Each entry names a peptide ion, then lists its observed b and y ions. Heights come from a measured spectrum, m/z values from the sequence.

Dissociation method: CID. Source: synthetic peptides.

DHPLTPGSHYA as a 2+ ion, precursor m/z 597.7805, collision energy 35
253.093	508	b2
253.118	508	y2
316.145	2	y6^2+
331.169	2	b6^2+
350.146	19	b3
366.669	1	y7^2+
390.177	20	y3
403.196	1	b8^2+
463.230	155	b4
471.725	278	b9^2+
471.738	278	y9^2+
477.209	6	y4
534.231	10	y5
540.267	136	y10^2+
553.257	313	b10^2+
564.278	107	b5
631.283	261	y6
661.330	1	b6
718.352	7	b7
732.331	108	y7
805.384	20	b8
845.415	35	y8
942.443	999	b9
942.468	999	y9

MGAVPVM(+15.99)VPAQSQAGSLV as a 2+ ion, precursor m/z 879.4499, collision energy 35
260.106	47	b3
318.202	6	y3
359.175	297	b4
375.224	103	y4
446.261	39	y5
456.228	49	b5
555.296	126	b6
574.320	82	y6
661.352	150	y7
702.331	157	b7
789.410	102	y8
801.400	999	b8
898.453	33	b9
957.500	482	y10
969.490	99	b10
1056.568	74	y11
1097.548	61	b11
1184.580	50	b12
1203.604	38	y12
1302.672	11	y13
1312.639	37	b13
1383.676	157	b14
1399.725	183	y14
1440.697	10	b15
1498.793	12	y15
1527.729	41	b16

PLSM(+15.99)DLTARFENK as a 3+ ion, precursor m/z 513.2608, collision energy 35
147.113	3	y1
211.144	61	b2
261.156	102	y2
269.137	2	y4^2+
298.176	9	b3
347.188	6	y5^2+
433.230	26	y7^2+
445.212	10	b4
489.772	183	y8^2+
501.258	215	b9^2+
537.267	10	y4
547.285	18	y9^2+
560.238	76	b5
620.803	44	y10^2+
639.313	265	b11^2+
664.319	999	y11^2+
673.323	8	b6
693.368	11	y5
696.335	89	b12^2+
720.861	277	y12^2+
764.405	12	y6
774.370	6	b7
845.407	2	b8
865.453	7	y7
978.537	4	y8
1001.508	1	b9
1093.564	1	y9
1277.620	1	b11

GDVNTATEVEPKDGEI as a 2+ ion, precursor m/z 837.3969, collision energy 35
261.145	1	y2
272.124	4	b3
318.166	4	y3
386.167	10	b4
433.193	6	y4
487.215	25	b5
508.251	1	y9^2+
558.252	46	b6
561.288	34	y5
594.293	2	y11^2+
621.304	2	b12^2+
644.817	3	y12^2+
658.341	999	y6
659.299	234	b7
678.818	6	b13^2+
701.838	22	y13^2+
707.328	7	b14^2+
751.373	19	y14^2+
771.850	289	b15^2+
787.383	431	y7
788.342	197	b8
808.886	8	y15^2+
886.452	209	y8
887.411	237	b9
1015.494	133	y9
1016.453	435	b10
1113.506	16	b11
1116.542	247	y10
1187.579	109	y11
1241.601	15	b12
1288.627	47	y12
1356.628	15	b13
1402.670	13	y13
1413.649	15	b14
1542.692	8	b15

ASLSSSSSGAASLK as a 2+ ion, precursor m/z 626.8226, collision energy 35
260.197	90	y2
272.160	45	b3
317.182	1	y7^2+
347.229	325	y3
359.193	238	b4
404.214	6	y9^2+
418.266	262	y4
446.225	97	b5
447.730	25	y10^2+
489.303	105	y5
491.246	58	y11^2+
533.257	132	b6
546.325	725	y6
547.788	976	y12^2+
591.304	227	y13^2+
620.289	13	b7
633.357	465	y7
707.321	139	b8
720.389	759	y8
764.342	38	b9
807.421	963	y9
835.379	111	b10
894.453	955	y10
906.416	195	b11
981.485	999	y11
993.448	147	b12
1094.569	78	y12
1106.532	112	b13
1181.601	3	y13

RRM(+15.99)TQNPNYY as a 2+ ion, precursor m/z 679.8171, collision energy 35
313.210	136	b2
345.145	203	y2
345.179	203	b5^2+
402.201	298	b6^2+
450.727	75	b7^2+
459.187	185	y3
460.245	87	b3
507.749	429	b8^2+
556.240	999	y4
561.293	121	b4
589.280	692	b9^2+
601.767	260	y9^2+
689.351	75	b5
803.394	208	b6
899.389	94	y7
900.447	28	b7
1014.490	6	b8
1046.425	18	y8
1202.526	88	y9

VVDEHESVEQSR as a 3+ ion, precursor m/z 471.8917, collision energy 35
175.119	7	y1
195.608	1	y3^2+
199.144	120	b2
260.130	8	y4^2+
262.151	20	y2
290.640	1	b5^2+
309.664	7	y5^2+
314.171	8	b3
353.180	5	y6^2+
355.161	11	b6^2+
390.210	51	y3
398.677	15	b7^2+
417.701	7	y7^2+
443.214	2	b4
448.211	33	b8^2+
486.231	33	y8^2+
512.733	25	b9^2+
519.252	92	y4
550.752	30	y9^2+
576.762	7	b10^2+
580.273	10	b5
608.265	999	y10^2+
618.321	13	y5
620.278	4	b11^2+
657.800	158	y11^2+
705.353	14	y6
709.315	4	b6
796.347	22	b7
834.395	6	y7
895.416	7	b8
971.454	1	y8
1024.458	1	b9

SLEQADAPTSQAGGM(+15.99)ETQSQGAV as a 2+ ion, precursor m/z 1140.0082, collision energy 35
374.203	36	y4
458.225	83	b4
461.235	62	y5
529.262	171	b5
589.294	64	y6
644.289	402	b6
690.342	135	y7
715.326	999	b7
913.426	41	b9
966.420	181	y9
1080.463	385	y11
1128.517	63	b11
1151.500	165	y12
1199.554	75	b12
1279.558	92	y13
1313.597	27	b14
1366.590	44	y14
1460.632	66	b15
1564.691	580	y16
1589.675	184	b16
1690.722	90	b17
1818.781	28	b18
1821.792	163	y19
1905.813	127	b19

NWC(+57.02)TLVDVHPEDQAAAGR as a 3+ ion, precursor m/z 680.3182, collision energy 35
223.130	1	y5^2+
287.159	2	y6^2+
301.130	105	b2
303.178	4	y3
374.215	10	y4
409.194	4	y8^2+
445.252	10	y5
457.720	31	y9^2+
461.160	74	b3
526.249	59	y10^2+
562.208	39	b4
563.261	16	b9^2+
573.310	43	y6
575.784	212	y11^2+
633.297	193	y12^2+
682.831	3	y13^2+
688.337	15	y7
733.822	16	b12^2+
739.373	165	y14^2+
774.360	59	b6
789.897	428	y15^2+
817.380	11	y8
833.370	49	b14^2+
868.888	5	b15^2+
869.912	999	y16^2+
889.387	66	b7
904.407	2	b16^2+
914.433	178	y9
932.918	14	b17^2+
962.952	14	y17^2+
988.456	5	b8
1051.492	5	y10
1125.515	4	b9
1150.560	21	y11

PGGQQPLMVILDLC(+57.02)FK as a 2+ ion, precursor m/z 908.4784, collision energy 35
294.181	38	y2
340.162	172	b4
454.212	147	y3
468.220	423	b5
565.273	60	b6
567.296	497	y4
626.346	14	y10^2+
678.357	73	b7
682.323	188	y5
738.901	26	y12^2+
795.407	224	y6
809.397	168	b8
831.441	35	y14^2+
1007.559	254	y8
1021.550	97	b10
1134.634	80	b11
1138.600	149	y9
1249.661	263	b12
1251.684	78	y10
1348.737	999	y11
1362.745	78	b13
1476.795	92	y12
1522.776	18	b14
1604.854	8	y13
1661.875	10	y14
1669.844	29	b15
1718.897	11	y15

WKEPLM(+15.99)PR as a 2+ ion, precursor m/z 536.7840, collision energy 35
175.119	3	y1
266.649	1	y4^2+
271.142	14	b4^2+
272.172	42	y2
315.176	244	y5^2+
315.182	244	b2
379.697	2	y6^2+
401.202	1	b6^2+
419.207	16	y3
444.224	500	b3
449.728	3	b7^2+
532.291	4	y4
629.344	818	y5
654.361	9	b5
758.387	999	y6
801.396	31	b6
886.482	18	y7
898.449	8	b7